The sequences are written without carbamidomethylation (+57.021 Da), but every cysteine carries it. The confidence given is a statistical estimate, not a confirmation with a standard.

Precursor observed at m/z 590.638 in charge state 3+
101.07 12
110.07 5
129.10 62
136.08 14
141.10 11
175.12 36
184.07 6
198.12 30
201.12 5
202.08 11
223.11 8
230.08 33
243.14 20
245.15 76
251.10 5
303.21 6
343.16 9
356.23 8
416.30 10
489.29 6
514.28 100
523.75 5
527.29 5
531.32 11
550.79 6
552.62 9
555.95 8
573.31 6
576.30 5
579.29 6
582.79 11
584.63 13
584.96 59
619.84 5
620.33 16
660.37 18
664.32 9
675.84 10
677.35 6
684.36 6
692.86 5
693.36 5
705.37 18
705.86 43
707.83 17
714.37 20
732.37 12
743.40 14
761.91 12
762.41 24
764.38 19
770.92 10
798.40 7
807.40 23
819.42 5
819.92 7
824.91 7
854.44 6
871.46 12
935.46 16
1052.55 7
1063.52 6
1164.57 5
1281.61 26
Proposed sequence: NDLGNPRGTLQDGTRR
Confidence in the match: 0.90
Competing matches: -
Mods: none | Theoretical neutral mass: 1768.8929 Da | Explained intensity: 57% | Cleavages seen: 6 of 15 | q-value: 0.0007
Fragment annotation: 175.12 y1 | 489.29 y4 | 245.15 y4++ | 732.37 y6 | 714.37 y13++ | 770.92 y14++ | 514.28 y14+++ | 552.62 y15+++ | 230.08 b2 | 343.16 b3 | 1281.61 b12 | 798.40 b15++ | 619.84 y11-H2O++ | 620.33 y11-NH3++ | 677.35 y12-NH3++ | 705.37 y13-H2O++ | 705.86 y13-NH3++ | 761.91 y14-H2O++ | 762.41 y14-NH3++ | 819.42 y15-H2O++ | 819.92 y15-NH3++ | 202.08 a2 | 584.63 p-H2O+++ | 584.96 p-NH3+++ | 101.07 immonium Q

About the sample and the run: Sample species: Homo sapiens. Conditions of this sample: material: right atrium biopsy; clinical group: mitral valve regurgitation; fraction: 12. Protease used: trypsin. Instrument used: Q Exactive. Fragmentation used: HCD.